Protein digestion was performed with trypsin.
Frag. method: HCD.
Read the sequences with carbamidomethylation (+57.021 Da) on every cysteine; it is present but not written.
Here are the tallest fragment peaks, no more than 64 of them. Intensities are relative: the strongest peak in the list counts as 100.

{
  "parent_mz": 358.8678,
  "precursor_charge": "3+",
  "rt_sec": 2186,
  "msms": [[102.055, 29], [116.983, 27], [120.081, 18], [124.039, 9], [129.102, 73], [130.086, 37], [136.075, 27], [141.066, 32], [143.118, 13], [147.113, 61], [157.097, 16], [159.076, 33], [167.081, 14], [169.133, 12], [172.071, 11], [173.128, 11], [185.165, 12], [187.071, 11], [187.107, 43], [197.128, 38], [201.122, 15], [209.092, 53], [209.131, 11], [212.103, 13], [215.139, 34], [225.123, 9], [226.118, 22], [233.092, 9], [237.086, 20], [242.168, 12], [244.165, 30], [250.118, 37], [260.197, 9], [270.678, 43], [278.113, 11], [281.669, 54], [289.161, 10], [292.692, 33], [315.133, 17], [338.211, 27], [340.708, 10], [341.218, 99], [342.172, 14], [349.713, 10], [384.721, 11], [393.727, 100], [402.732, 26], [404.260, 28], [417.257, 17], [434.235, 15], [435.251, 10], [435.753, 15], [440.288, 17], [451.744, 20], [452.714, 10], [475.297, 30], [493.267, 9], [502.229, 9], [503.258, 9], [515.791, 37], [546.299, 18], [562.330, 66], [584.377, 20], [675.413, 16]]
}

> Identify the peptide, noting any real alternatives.
1. NGVELSATRK - firm

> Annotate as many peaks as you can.
y1 +K 147.113; y3 +TR 404.260; y4 +A 475.297; y5 +S 562.330; y5++ 281.669; y6 +L 675.413; y6++ 338.211; y7++ +E 402.732; b2 +NG 172.071; y1-H2O 129.102; y1-NH3 130.086; y7-H2O++ 393.727; imm(E) 102.055